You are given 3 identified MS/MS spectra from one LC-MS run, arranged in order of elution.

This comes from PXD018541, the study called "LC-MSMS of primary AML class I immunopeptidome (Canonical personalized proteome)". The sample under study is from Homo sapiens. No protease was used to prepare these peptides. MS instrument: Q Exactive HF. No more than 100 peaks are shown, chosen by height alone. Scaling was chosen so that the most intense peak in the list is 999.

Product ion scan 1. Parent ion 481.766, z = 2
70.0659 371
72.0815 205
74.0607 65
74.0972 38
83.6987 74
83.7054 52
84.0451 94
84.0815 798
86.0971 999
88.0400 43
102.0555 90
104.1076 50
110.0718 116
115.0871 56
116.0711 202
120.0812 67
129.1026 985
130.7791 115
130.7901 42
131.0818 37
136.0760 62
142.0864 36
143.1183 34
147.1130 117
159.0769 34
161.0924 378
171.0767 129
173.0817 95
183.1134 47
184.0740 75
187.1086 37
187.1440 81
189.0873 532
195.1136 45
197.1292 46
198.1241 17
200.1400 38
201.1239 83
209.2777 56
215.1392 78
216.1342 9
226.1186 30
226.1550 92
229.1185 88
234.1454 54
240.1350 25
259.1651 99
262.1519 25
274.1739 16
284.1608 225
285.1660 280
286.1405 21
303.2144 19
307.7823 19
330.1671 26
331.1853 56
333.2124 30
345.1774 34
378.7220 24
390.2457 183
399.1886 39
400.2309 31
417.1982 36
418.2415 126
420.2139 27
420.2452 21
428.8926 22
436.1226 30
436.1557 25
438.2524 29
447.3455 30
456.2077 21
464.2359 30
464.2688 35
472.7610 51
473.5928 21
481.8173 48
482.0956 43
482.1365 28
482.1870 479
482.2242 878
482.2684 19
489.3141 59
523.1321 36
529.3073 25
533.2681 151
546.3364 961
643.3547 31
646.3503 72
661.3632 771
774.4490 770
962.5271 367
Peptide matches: {"STLDGVSRK": "confident, 99%"}
Calculated monoisotopic mass: 961.5193 Da
Stretches of unproven order: none
Ion assignments:
immonium V	72.0815
immonium T	74.0607
immonium K-NH3	84.0815
immonium L/I	86.0971
immonium D	88.0400
y(1)-H2O	129.1026
y(1)	147.1130
a(2)	161.0924
b(2)-H2O	171.0767
int(VS)	187.1086
int(TL-CO)	187.1440
b(2)	189.0873
int(TL-H2O)	197.1292
int(LD-CO)	201.1239
int(TL)	215.1392
int(LD)	229.1185
a(3)	274.1739
b(3)-H2O	284.1608
int(LDG)	286.1405
y(2)	303.2144
int(TLD)	330.1671
y(6)++	331.1853
y(7)-H2O++	378.7220
y(3)	390.2457
b(4)-H2O	399.1886
int(GVSR)	400.2309
b(4)	417.1982
y(8)++	438.2524
b(5)-H2O	456.2077
prec-H2O++	472.7610
y(4)	489.3141
y(5)-NH3	529.3073
y(5)	546.3364
y(6)-H2O	643.3547
y(6)	661.3632
y(7)	774.4490
prec	962.5271

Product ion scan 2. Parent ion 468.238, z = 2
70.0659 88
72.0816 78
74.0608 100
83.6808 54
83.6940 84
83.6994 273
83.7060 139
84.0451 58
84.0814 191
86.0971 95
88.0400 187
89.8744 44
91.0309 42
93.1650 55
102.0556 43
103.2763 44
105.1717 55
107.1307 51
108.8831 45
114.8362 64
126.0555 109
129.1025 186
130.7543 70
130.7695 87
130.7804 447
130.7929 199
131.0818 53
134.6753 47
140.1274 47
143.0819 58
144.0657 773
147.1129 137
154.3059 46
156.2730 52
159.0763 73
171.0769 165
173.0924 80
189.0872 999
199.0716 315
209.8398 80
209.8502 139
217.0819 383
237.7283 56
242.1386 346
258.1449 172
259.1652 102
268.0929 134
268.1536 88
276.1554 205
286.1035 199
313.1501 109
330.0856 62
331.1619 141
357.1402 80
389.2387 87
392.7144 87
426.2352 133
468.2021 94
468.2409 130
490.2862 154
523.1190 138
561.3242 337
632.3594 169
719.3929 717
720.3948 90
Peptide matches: {"DTSAATIEK": "confident, 99%"}
Calculated monoisotopic mass: 934.4607 Da
Stretches of unproven order: D1-T2
Ion assignments:
immonium T	74.0608
immonium E-H2O	84.0451
immonium K-NH3	84.0814
immonium L/I	86.0971
a(1)	88.0400
immonium E	102.0556
y(1)-H2O	129.1025
int(SA-CO)	131.0818
int(AA)	143.0819
y(1)	147.1129
int(SA)	159.0763
int(AT)	173.0924
a(2)	189.0872
b(2)-H2O	199.0716
b(2)	217.0819
y(2)-H2O	258.1449
y(2)	276.1554
b(3)-H2O	286.1035
int(TSAA)	331.1619
b(4)-H2O	357.1402
y(3)	389.2387
prec++	468.2409
y(4)	490.2862
y(5)	561.3242
y(6)	632.3594
y(7)	719.3929
y(7) 13C	720.3948

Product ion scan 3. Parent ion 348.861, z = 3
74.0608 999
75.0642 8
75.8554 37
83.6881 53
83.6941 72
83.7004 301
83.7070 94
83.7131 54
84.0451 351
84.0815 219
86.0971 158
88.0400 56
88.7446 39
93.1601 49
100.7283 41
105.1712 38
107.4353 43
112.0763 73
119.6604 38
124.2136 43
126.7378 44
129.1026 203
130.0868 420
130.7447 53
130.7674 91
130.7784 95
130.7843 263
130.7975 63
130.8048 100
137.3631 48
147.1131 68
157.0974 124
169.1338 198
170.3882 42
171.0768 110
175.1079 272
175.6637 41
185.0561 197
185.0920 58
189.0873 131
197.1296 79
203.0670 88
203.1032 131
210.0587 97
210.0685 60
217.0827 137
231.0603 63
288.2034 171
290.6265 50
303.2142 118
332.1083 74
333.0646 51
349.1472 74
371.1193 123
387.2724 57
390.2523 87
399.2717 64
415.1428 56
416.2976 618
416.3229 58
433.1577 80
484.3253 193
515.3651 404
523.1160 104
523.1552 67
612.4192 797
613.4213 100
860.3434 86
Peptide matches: {"TTDDPVIRK": "confident, 99%"}
Calculated monoisotopic mass: 1043.5611 Da
Stretches of unproven order: none
Ion assignments:
y(1)++	74.0608
immonium K-NH3	84.0815
immonium L/I	86.0971
immonium D	88.0400
y(1)-H2O	129.1026
y(1)-NH3	130.0868
y(1)	147.1131
int(PV-CO)	169.1338
a(2)	175.1079
b(2)-H2O	185.0920
int(TD-CO)	189.0873
int(PV)	197.1296
int(DD-CO)	203.0670
b(2)	203.1032
int(TD)	217.0827
int(DD)	231.0603
y(2)	303.2142
int(TDD)	332.1083
y(3)-NH3	399.2717
b(4)-H2O	415.1428
y(3)	416.2976
b(4)	433.1577
y(4)	515.3651
y(5)	612.4192
y(5) 13C	613.4213